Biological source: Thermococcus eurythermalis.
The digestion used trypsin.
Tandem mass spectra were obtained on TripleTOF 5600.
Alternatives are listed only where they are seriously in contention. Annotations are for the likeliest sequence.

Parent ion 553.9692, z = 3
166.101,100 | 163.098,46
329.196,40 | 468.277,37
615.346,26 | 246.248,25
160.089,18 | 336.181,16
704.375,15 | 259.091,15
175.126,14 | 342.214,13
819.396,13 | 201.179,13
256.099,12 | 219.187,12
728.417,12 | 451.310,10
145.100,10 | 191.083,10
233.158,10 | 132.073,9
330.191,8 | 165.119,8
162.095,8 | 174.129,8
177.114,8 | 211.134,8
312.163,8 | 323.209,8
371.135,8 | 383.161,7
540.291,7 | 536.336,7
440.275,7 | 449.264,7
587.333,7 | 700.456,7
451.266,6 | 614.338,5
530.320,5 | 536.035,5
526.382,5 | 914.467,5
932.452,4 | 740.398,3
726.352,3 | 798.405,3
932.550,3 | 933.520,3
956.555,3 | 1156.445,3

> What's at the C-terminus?
Arginine, symbol R.

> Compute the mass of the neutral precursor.
It is 1658.886 Da, since (m/z − 1.00728) × 3 gives that value.

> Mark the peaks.
329.20 (y3+); 704.38 (y6+); 819.40 (y7+); 468.28 (b1+); 615.35 (b2+); 728.42 (b3+); 956.56 (b5+); 312.16 (y3-NH3+); 914.47 (y8-H2O+); 440.28 (a1+)

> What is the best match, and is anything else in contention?
[+304.2054]-YFLLDFLDGPR, probability 0.99

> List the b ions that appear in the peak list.
b1, b2, b3 and b5.

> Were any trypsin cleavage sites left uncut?
None were missed.

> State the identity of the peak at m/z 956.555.
m/z 956.555, ion b5+, the first 5 residues (YFLLD), charge 1+.